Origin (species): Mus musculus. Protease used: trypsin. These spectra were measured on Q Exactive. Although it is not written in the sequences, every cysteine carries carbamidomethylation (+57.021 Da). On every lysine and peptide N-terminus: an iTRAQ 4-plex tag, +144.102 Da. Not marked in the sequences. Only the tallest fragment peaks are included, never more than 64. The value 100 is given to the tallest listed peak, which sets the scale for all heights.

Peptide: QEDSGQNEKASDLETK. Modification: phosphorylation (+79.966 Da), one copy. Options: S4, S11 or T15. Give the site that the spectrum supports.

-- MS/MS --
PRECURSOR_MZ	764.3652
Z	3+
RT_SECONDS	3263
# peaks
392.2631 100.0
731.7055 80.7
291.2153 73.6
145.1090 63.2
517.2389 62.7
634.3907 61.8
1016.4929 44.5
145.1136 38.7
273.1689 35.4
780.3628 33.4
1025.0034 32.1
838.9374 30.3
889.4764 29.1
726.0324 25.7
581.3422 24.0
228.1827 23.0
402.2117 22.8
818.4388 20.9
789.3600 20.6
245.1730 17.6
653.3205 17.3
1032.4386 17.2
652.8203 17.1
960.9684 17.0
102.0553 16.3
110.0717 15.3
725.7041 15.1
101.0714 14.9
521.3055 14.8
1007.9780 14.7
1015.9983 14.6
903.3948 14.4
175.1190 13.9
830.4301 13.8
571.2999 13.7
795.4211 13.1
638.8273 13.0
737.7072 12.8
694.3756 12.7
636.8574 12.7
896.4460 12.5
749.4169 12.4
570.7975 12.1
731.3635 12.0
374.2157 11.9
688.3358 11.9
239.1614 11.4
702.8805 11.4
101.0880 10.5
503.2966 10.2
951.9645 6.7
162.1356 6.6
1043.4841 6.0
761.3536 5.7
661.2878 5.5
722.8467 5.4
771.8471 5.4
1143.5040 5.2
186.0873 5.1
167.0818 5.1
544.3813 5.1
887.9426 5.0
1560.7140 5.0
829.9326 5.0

It is on S11, making the peptide QEDSGQNEKAS[+79.9663]DLETK. When tested against y2 at 392.2631, y3 at 521.3055 and y4 at 634.3907, the placement at S11 holds and the placement at T15 does not. The ion evidence from b9++ at 652.8203, b7 at 903.3948 and b8 at 1032.4386 matches a modified S11 and not a modification on S4.

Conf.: almost certain
Labelled peaks:
mz,ion
101.0714,imm. Q
102.0553,imm. E
145.1090,whole tag
186.0873,int(GQ)
245.1730,a1
273.1689,b1
291.2153,y1
374.2157,a2
392.2631,y2
402.2117,b2
503.2966,y3-H2O
517.2389,b3
521.3055,y3
581.3422,y8-H3PO4++
634.3907,y4
652.8203,b9++
653.3205,b9++ M+1
661.2878,b5
688.3358,b10++
702.8805,y10-H3PO4++
722.8467,b11-H3PO4++
731.7055,parent-H3PO4+++
749.4169,y5
780.3628,b12-H3PO4++
795.4211,y12-H3PO4++
818.4388,y6-H3PO4
838.9374,y13-H3PO4++
889.4764,y7-H3PO4
896.4460,y14-H3PO4++
903.3948,b7
960.9684,y15-H3PO4++
1032.4386,b8